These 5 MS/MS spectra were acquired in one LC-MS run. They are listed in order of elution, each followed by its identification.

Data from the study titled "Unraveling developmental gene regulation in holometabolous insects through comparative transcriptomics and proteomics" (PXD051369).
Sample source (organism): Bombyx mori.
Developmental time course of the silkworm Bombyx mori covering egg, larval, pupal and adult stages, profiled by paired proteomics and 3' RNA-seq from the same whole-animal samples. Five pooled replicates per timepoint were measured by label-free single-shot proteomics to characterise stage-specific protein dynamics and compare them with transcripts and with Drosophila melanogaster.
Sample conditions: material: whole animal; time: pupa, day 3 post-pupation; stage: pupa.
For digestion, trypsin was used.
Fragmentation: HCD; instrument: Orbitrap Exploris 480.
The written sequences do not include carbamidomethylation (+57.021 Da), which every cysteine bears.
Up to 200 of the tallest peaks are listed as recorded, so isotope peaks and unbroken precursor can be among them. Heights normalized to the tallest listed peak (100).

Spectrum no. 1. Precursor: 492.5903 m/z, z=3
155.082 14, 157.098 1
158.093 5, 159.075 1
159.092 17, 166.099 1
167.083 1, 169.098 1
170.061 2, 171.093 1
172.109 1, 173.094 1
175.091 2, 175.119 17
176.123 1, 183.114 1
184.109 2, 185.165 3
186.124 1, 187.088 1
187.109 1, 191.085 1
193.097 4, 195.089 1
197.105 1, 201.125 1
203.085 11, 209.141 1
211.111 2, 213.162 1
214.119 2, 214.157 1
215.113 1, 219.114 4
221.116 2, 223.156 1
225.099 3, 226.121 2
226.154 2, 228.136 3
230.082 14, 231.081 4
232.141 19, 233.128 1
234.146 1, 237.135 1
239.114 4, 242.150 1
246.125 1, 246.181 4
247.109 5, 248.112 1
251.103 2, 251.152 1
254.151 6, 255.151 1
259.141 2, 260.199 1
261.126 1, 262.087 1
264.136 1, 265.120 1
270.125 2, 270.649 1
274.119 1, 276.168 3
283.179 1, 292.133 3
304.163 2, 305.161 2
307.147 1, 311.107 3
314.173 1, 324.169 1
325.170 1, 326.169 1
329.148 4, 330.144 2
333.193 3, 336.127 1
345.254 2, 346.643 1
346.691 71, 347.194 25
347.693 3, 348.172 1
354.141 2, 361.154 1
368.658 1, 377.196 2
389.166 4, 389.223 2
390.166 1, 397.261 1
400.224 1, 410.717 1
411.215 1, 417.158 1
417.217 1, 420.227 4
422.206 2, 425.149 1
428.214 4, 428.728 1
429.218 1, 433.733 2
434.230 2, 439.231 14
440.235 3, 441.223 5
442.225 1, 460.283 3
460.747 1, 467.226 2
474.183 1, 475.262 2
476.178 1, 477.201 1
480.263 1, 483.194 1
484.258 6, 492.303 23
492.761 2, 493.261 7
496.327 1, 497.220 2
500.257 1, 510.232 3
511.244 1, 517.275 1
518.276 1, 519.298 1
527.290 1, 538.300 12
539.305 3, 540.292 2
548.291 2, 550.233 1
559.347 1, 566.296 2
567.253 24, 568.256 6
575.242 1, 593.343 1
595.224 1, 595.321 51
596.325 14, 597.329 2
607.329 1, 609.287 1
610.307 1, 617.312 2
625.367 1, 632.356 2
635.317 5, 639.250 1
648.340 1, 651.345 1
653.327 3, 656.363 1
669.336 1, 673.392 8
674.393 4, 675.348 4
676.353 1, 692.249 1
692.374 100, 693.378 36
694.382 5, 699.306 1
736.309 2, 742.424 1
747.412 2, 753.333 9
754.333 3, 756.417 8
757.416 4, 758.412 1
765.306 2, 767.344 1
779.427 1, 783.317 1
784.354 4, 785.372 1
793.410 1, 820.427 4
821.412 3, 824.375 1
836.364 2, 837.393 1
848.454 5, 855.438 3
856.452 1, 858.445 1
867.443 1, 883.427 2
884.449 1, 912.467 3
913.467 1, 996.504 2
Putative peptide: GVSHVLVDEVHER (confidence 90%)
Formula: C63H102N20O21 | Monoisotopic mass: 1474.7528 Da | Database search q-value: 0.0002
Identified fragments: 157.098 b2, 158.093 y1-NH3, 175.119 y1, 176.123 y1 isotope, 221.116 y3++, 226.121 b3-H2O, 270.649 y4++, 304.163 y2, 326.169 y5-H2O++, 441.223 y3, 442.225 y3 isotope, 480.263 b5, 518.276 b10++, 540.292 y4, 548.291 y9++, 593.343 b6, 651.345 y11-H2O++, 669.336 y5, 767.344 y6-NH3, 784.354 y6, 883.427 y7, 996.504 y8
Another precursor seems to contribute: YM[Oxidation]NVDVVK [z=2] - 246.181 y2, 311.107 b2, 345.254 y3, 425.149 b3, 559.347 y5, 639.250 b5, 673.392 y6, 820.427 y7

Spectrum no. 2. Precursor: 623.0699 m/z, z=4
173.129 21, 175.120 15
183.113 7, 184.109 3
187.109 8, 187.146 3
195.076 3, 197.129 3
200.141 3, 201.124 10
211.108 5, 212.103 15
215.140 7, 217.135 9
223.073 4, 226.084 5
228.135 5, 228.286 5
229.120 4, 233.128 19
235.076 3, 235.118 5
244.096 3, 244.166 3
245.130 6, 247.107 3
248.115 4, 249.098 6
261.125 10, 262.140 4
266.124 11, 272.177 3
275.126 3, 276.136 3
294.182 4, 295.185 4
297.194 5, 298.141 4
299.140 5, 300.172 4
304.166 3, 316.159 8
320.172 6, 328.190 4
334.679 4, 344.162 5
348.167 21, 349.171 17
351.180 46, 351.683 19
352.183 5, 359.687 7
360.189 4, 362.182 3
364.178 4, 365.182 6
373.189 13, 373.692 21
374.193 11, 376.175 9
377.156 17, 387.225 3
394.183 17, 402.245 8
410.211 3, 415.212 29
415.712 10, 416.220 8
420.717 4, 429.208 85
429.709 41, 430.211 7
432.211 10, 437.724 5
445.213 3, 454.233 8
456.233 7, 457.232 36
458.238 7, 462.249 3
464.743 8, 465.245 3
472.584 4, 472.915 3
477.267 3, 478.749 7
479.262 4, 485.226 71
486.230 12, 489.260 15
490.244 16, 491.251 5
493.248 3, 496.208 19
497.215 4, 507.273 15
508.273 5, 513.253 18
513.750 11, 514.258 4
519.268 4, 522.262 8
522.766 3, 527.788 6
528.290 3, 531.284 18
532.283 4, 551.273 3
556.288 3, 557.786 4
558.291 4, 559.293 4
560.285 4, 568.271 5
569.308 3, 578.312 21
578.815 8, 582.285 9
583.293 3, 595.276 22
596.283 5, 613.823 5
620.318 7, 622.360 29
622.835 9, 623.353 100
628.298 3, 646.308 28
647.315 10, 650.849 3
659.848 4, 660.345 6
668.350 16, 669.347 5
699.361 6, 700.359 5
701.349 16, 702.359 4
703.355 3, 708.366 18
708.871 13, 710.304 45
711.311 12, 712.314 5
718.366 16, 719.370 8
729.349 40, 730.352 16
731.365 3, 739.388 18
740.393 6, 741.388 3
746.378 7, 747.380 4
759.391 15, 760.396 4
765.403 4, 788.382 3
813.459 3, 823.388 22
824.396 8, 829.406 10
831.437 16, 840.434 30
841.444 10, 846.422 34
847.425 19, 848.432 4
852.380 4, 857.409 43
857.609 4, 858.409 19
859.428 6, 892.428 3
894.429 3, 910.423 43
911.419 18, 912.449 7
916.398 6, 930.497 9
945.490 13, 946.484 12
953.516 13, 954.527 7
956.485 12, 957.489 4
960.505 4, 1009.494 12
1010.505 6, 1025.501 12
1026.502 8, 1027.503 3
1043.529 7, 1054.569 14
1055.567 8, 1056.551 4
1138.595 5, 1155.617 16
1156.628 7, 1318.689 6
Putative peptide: QHQIPGGLENPYTTLTAHELNR (confidence 99%)
Formula: C108H169N33O35 | Monoisotopic mass: 2488.2459 Da | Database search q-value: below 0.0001
Identified fragments: 175.120 y1, 212.103 internal-PGG, 228.135 internal-GGL, 245.130 b4-H2O++, 248.115 b2-H2O, 249.098 b2-NH3, 266.124 b2, 334.679 y5++, 351.180 b7-NH3++, 351.683 b7-NH3++ isotope, 352.183 b7-NH3++ 2nd isotope, 359.687 b7++, 360.189 b7++ isotope, 376.175 b3-H2O, 377.156 b3-NH3, 387.225 internal-TLTA, 394.183 b3, 402.245 y3, 420.717 y7++, 454.233 internal-LENP, 472.584 y12+++, 472.915 y12+++ isotope, 477.267 y8++, 489.260 b4-H2O, 490.244 b4-NH3, 491.251 b4-NH3 isotope, 507.273 b4, 508.273 b4 isotope, 519.268 y9-NH3++, 527.788 y9++, 528.290 y9++ isotope, 531.284 y4, 532.283 y4 isotope, 568.271 internal-PGGLEN, 569.308 y10-H2O++, 578.312 y10++, 578.815 y10++ isotope, 650.849 y11-H2O++, 659.848 y11++, 660.345 y11++ isotope, 668.350 y5, 669.347 y5 isotope, 699.361 y19+++, 701.349 b7-NH3, 708.366 y12++, 708.871 y12++ isotope, 718.366 b7, 719.370 b7 isotope, 739.388 y6, 740.393 y6 isotope, 765.403 y13++, 831.437 b8, 840.434 y7, 841.444 y7 isotope, 953.516 y8, 954.527 y8 isotope, 960.505 b9, 1054.569 y9, 1055.567 y9 isotope, 1138.595 y10-NH3, 1155.617 y10, 1156.628 y10 isotope, 1318.689 y11

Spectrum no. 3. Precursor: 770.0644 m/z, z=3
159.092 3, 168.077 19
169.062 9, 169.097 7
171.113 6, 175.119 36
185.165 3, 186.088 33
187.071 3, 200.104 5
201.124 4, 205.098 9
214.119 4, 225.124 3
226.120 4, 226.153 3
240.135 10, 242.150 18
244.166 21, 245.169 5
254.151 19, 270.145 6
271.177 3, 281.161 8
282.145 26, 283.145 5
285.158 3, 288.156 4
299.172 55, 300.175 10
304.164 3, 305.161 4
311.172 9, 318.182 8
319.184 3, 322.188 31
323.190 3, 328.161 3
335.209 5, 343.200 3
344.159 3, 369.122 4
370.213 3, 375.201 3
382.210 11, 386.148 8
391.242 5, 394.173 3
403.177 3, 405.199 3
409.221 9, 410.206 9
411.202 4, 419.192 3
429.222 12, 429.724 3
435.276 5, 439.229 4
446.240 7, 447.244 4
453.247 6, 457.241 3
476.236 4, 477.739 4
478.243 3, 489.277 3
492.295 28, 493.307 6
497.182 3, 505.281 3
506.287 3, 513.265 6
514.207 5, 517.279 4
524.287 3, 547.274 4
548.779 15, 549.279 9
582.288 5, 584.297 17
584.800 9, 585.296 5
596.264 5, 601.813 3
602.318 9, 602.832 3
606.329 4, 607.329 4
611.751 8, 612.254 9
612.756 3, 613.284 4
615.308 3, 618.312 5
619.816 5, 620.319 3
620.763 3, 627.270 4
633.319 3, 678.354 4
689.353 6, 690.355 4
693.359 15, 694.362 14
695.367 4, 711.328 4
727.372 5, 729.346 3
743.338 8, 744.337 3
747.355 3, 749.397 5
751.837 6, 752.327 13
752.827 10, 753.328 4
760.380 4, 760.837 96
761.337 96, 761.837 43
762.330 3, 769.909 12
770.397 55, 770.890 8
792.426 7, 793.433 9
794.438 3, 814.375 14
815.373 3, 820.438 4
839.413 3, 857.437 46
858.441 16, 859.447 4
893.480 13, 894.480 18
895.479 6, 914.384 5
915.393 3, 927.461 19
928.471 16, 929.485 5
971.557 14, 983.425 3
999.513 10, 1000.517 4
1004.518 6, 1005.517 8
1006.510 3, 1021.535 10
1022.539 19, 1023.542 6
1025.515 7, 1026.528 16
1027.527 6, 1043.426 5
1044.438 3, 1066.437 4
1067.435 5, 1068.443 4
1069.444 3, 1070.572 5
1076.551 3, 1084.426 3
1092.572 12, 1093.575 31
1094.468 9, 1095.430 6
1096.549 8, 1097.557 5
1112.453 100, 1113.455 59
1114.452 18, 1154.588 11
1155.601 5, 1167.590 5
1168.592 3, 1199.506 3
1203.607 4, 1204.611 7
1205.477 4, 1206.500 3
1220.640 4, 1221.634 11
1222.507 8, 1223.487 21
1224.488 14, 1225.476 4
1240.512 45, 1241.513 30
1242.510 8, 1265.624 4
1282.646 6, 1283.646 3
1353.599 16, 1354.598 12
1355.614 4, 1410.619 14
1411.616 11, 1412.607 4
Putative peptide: LSSMPVGGGAPAAAAAAAPAAAAAEEK (confidence 90%)
Formula: C98H162N28O34S | Monoisotopic mass: 2307.1529 Da | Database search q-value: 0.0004
Identified fragments: 201.124 b2, 270.145 b3-H2O, 288.156 b3, 405.199 y3, 419.192 b4, 429.222 y9++, 429.724 y9++ isotope, 476.236 y4, 547.274 y5, 618.312 y6, 689.353 y7, 690.355 y7 isotope, 760.380 y8, 839.413 b10-H2O, 857.437 y9, 858.441 y9 isotope, 859.447 y9 2nd isotope, 999.513 y11, 1000.517 y11 isotope, 1025.515 b12, 1096.549 b13, 1097.557 b13 isotope, 1154.588 precursor++, 1167.590 b14, 1168.592 b14 isotope
Another precursor seems to contribute: FGIQAQTVSTNFPK [z=2] - 205.098 b2, 244.166 y2, 318.182 b3, 446.240 b4, 505.281 y4, 517.279 b5, 606.329 y5, 693.359 y6, 792.426 y7, 893.480 y8, 1021.535 y9, 1092.572 y10

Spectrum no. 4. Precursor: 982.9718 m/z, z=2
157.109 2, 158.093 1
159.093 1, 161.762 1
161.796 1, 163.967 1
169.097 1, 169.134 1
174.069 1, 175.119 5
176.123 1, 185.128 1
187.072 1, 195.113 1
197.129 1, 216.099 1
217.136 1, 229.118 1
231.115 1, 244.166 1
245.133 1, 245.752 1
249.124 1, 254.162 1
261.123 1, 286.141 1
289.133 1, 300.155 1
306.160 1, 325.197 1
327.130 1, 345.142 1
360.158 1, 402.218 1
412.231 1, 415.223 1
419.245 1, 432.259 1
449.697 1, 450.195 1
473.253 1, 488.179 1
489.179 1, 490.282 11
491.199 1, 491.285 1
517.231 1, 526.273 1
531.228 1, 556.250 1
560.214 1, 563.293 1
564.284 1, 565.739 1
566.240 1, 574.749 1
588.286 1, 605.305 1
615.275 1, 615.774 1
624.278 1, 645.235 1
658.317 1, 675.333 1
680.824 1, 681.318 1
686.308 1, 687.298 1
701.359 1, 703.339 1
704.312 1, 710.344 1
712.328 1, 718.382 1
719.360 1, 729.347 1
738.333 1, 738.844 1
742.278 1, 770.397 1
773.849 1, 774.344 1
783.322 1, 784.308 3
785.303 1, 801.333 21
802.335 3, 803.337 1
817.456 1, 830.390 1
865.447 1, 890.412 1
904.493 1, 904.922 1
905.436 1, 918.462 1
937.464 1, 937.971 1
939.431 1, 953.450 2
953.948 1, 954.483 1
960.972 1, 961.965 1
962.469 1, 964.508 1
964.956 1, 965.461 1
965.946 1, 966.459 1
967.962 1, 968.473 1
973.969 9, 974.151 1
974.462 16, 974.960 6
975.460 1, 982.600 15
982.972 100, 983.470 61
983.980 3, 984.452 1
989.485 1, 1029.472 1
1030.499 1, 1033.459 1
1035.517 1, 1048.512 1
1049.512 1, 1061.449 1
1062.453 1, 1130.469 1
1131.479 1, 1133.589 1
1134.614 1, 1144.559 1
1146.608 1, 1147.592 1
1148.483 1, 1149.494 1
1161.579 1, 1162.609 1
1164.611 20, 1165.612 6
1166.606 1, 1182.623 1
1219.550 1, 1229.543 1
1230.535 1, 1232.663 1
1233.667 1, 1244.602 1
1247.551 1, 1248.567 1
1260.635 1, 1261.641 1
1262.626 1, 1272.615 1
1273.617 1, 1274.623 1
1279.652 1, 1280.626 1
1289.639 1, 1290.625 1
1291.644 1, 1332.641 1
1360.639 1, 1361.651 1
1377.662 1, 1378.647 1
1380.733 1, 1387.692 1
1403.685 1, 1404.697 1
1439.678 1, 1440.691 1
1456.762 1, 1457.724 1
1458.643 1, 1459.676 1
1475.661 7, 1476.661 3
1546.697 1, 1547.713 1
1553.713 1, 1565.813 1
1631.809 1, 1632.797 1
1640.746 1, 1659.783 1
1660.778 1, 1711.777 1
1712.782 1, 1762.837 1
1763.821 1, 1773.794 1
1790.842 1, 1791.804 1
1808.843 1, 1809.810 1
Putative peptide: RPASNCDPYSVIDALMR (confidence 99%)
Formula: C82H133N25O27S2 | Monoisotopic mass: 1963.9244 Da | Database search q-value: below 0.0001
Identified fragments: 157.109 y1-H2O, 158.093 y1-NH3, 169.097 internal-PA, 175.119 y1, 176.123 y1 isotope, 185.128 internal-AL, 187.072 internal-DA, 217.136 internal-LM-CO, 229.118 internal-ID, 245.133 internal-LM, 254.162 b2, 261.123 internal-PY, 289.133 y2-NH3, 300.155 internal-IDA, 306.160 y2, 325.197 b3, 402.218 y3-NH3, 412.231 b4, 415.223 internal-SVID, 419.245 y3, 449.697 b8++, 450.195 b8++ isotope, 473.253 y4-NH3, 490.282 y4, 491.285 y4 isotope, 526.273 b5, 531.228 b9++, 565.739 b10-H2O++, 566.240 b10-H2O++ isotope, 574.749 b10++, 588.286 y5-NH3, 605.305 y5, 615.275 b11-H2O++, 615.774 b11-H2O++ isotope, 624.278 b11++, 645.235 internal-PASNCD, 675.333 internal-PYSVID, 680.824 b12++, 686.308 b6, 738.333 b13++, 773.849 b14++, 774.344 b14++ isotope, 783.322 b7-H2O, 784.308 b7-NH3, 801.333 b7, 802.335 b7 isotope, 803.337 b7 2nd isotope, 817.456 y7, 830.390 b15++, 904.493 y8, 904.922 y16++, 973.969 precursor-H2O++, 974.462 precursor-NH3++, 974.960 precursor-NH3++ isotope, 975.460 precursor-NH3++ 2nd isotope, 982.972 precursor++, 983.470 precursor++ isotope, 983.980 precursor++ 2nd isotope, 1033.459 a9, 1061.449 b9, 1062.453 b9 isotope, 1130.469 b10-H2O, 1131.479 b10-H2O isotope, 1146.608 y10-H2O, 1147.592 y10-NH3, 1148.483 b10, 1149.494 b10 isotope, 1164.611 y10, 1165.612 y10 isotope, 1166.606 y10 2nd isotope, 1219.550 a11, 1229.543 b11-H2O, 1230.535 b11-NH3, 1247.551 b11, 1332.641 a12, 1360.639 b12, 1361.651 b12 isotope, 1439.678 y12, 1440.691 y12 isotope, 1458.643 b13-NH3, 1475.661 b13, 1476.661 b13 isotope, 1546.697 b14, 1547.713 b14 isotope, 1553.713 y13, 1640.746 y14, 1659.783 b15, 1660.778 b15 isotope, 1711.777 y15, 1712.782 y15 isotope, 1773.794 b16-NH3, 1791.804 y16-NH3, 1808.843 y16

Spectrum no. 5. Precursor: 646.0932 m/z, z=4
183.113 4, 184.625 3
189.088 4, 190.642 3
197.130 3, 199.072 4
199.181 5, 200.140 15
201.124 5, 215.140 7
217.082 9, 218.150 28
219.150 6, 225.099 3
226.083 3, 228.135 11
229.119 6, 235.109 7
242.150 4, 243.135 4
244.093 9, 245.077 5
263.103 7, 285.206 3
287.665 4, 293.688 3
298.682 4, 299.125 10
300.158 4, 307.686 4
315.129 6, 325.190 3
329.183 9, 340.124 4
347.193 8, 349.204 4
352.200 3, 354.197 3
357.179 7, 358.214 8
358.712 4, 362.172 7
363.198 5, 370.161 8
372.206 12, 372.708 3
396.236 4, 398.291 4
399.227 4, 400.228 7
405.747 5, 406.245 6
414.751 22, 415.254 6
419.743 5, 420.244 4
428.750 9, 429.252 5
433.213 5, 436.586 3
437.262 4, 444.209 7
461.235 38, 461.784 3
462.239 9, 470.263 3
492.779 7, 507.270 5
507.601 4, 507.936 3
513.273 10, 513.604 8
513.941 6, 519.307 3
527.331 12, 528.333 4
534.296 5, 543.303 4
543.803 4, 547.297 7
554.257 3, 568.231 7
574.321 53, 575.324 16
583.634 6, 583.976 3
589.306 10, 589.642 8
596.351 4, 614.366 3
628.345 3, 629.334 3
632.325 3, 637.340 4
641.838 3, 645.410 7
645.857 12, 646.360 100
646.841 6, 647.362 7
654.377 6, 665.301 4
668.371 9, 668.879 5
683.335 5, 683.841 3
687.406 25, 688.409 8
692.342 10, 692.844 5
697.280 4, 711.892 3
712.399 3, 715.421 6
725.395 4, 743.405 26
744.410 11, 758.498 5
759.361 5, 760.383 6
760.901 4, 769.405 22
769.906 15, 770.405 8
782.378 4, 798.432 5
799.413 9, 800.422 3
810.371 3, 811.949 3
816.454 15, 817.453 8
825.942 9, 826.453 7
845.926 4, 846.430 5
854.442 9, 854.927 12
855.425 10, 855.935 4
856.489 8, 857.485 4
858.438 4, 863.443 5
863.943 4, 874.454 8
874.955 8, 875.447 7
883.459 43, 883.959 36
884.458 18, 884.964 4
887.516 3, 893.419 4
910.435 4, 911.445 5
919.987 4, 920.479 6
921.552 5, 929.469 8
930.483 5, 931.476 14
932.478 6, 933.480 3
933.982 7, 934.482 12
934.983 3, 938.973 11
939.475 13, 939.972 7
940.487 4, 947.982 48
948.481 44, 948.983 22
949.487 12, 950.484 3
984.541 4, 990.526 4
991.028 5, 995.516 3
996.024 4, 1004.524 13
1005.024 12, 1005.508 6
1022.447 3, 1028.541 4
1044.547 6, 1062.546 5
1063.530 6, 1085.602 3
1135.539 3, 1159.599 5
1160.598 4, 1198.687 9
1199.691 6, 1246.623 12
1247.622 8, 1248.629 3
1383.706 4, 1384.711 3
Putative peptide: RKLESELQTLHSDLDELLNEAK (confidence 99%)
Formula: C110H185N31O40 | Monoisotopic mass: 2580.3395 Da | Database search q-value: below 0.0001
Identified fragments: 189.088 internal-ES-CO, 190.642 b3-H2O++, 197.130 internal-TL-H2O, 199.072 internal-ES-H2O, 200.140 y2-H2O, 201.124 y2-NH3, 215.140 internal-TL, 217.082 internal-ES, 218.150 y2, 225.099 internal-HS, 226.083 internal-NE-H2O, 228.135 internal-LN, 229.119 internal-DL, 242.150 internal-LQ, 243.135 internal-LE, 244.093 internal-NE, 245.077 internal-DE, 285.206 b2, 287.665 y5++, 298.682 b5-H2O++, 307.686 b5++, 315.129 internal-NEA, 329.183 y3-H2O, 340.124 internal-HSD, 347.193 y3, 352.200 internal-TLH, 357.179 internal-LNE, 363.198 b6-H2O++, 372.206 b6++, 372.708 b6++ isotope, 398.291 b3, 400.228 b10+++, 419.743 b7-H2O++, 420.244 b7-H2O++ isotope, 428.750 b7++, 429.252 b7++ isotope, 444.209 y4-NH3, 461.235 y4, 462.239 y4 isotope, 470.263 internal-ELLN, 492.779 b8++, 513.273 b13+++, 513.604 b13+++ isotope, 513.941 b13+++ 2nd isotope, 527.331 b4, 528.333 b4 isotope, 534.296 b9-H2O++, 543.303 b9++, 543.803 b9++ isotope, 574.321 y5, 575.324 y5 isotope, 589.306 b15+++, 589.642 b15+++ isotope, 596.351 b5-H2O, 614.366 b5, 632.325 b16+++, 641.838 precursor-NH3++++, 668.371 b11++, 683.335 y12-H2O++, 683.841 y12-H2O++ isotope, 687.406 y6, 688.409 y6 isotope, 692.342 y12++, 692.844 y12++ isotope, 711.892 b12++, 712.399 b12++ isotope, 725.395 b6-H2O, 743.405 b6, 744.410 b6 isotope, 760.901 b13-NH3++, 769.405 b13++, 769.906 b13++ isotope, 770.405 b13++ 2nd isotope, 798.432 y7-H2O, 799.413 y14++, 816.454 y7, 817.453 y7 isotope, 825.942 b14++, 854.442 y15-H2O++, 854.927 y15-NH3++, 855.425 y15-NH3++ isotope, 856.489 b7, 857.485 b7 isotope, 863.443 y15++, 863.943 y15++ isotope, 874.454 b15-H2O++, 874.955 b15-H2O++ isotope, 883.459 b15++, 883.959 b15++ isotope, 884.458 b15++ 2nd isotope, 884.964 b15++ 3rd isotope, 919.987 y16++, 931.476 y8, 932.478 y8 isotope, 933.480 y8 2nd isotope, 938.973 b16-H2O++, 939.475 b16-H2O++ isotope, 939.972 b16-H2O++ 2nd isotope, 947.982 b16++, 948.481 b16++ isotope, 948.983 b16++ 2nd isotope, 949.487 b16++ 3rd isotope, 984.541 b8, 995.516 b17-H2O++, 996.024 b17-H2O++ isotope, 1004.524 b17++, 1005.024 b17++ isotope, 1044.547 y9, 1085.602 b9, 1159.599 y10, 1160.598 y10 isotope, 1198.687 b10, 1199.691 b10 isotope, 1246.623 y11, 1247.622 y11 isotope, 1248.629 y11 2nd isotope